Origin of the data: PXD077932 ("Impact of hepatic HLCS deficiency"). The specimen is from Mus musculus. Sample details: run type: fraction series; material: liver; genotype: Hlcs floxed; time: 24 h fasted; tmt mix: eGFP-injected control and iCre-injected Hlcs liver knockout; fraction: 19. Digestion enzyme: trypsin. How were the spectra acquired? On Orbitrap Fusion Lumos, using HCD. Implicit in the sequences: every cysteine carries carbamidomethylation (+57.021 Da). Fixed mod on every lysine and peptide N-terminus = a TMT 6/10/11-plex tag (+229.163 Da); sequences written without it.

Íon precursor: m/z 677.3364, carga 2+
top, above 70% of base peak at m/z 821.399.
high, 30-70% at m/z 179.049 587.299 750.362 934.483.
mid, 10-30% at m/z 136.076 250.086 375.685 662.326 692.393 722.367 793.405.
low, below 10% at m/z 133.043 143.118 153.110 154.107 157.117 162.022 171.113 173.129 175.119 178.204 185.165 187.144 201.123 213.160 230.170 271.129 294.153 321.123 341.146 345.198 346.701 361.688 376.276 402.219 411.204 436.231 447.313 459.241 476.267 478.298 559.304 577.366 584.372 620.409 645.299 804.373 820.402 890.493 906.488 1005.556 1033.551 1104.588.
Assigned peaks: imm C(cam) (133.043), imm Y (136.076), VA-CO internal (143.118), VA internal (171.113), y1+ (179.049), LV-CO internal (185.165), LV internal (213.160), cleaved tag (230.170), y2+ (250.086), y3+ (321.123), b1+ (345.198), b2+ (402.219), b3+ (459.241), a4+ (559.304), b4+ (587.299), a5+ (722.367), b5+ (750.362), a6+ (793.405), b6-NH3+ (804.373), b6+ (821.399), a7+ (906.488), b7+ (934.483), a8+ (1005.556), b8+ (1033.551), b9+ (1104.588)
Shortlist:
* DGGQYALVAAC - 99%
PTMs: only the fixed ones; Elemental formula: C55[13C]4H93N14[15N]O19S; Precursor mass error: -1.1 ppm; Protein: Trifunctional enzyme subunit beta, mitochondrial (Hadhb, Q99JY0); Position in protein: 449-459; Species: Mus musculus; Measured neutral mass: 1352.658 Da; Termini: one end was not made by the enzyme